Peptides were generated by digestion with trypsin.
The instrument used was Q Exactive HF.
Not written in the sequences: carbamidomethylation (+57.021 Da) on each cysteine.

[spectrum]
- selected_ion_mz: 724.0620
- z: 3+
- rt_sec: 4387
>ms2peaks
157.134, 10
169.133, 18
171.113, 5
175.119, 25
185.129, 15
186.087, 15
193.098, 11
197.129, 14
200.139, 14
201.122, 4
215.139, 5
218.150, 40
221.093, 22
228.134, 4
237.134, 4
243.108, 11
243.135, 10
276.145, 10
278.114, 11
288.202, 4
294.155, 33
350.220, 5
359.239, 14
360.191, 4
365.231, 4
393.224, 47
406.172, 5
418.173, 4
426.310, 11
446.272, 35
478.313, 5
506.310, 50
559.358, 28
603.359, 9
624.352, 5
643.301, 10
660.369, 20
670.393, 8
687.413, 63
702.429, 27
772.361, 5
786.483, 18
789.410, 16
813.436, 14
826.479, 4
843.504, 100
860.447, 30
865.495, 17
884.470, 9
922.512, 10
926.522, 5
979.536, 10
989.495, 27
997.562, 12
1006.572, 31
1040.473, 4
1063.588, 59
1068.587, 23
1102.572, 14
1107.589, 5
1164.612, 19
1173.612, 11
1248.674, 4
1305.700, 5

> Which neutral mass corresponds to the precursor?
The calculation (m/z − 1.00728) × 3 returns 2169.164 Da.

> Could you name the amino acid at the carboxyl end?
That is arginine (R).

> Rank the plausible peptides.
GVHVLPVYGGQGYGVQLSALR
Probability correct: 0.99
Could also be: -

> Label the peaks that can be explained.
157.134 is AL-CO internal; 169.133 is PV-CO internal; 175.119 is y1; 185.129 is AL internal; 186.087 is GQ internal; 193.098 is YG-CO internal; 197.129 is PV internal; 200.139 is VQ-CO internal; 201.122 is LS internal; 221.093 is YG internal; 228.134 is VQ internal; 237.134 is VH internal; 243.108 is GGQ internal; 276.145 is b3-H2O; 278.114 is YGG internal; 288.202 is y2; 294.155 is b3; 350.220 is HVL internal; 359.239 is y3; 360.191 is PVY internal; 365.231 is a4; 393.224 is b4; 406.172 is YGGQ internal; 446.272 is y4; 478.313 is a5; 506.310 is b5; 559.358 is y5; 603.359 is b6; 670.393 is y6-NH3; 687.413 is y6; 702.429 is b7; 786.483 is y7; 826.479 is y8-NH3; 843.504 is y8; 865.495 is b8; 922.512 is b9; 979.536 is b10; 1006.572 is y9; 1063.588 is y10; 1107.589 is b11; 1164.612 is b12; 1248.674 is y12; 1305.700 is y13

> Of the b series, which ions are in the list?
b3, b4, b5, b6, b7, b8, b9, b10, b11 and b12.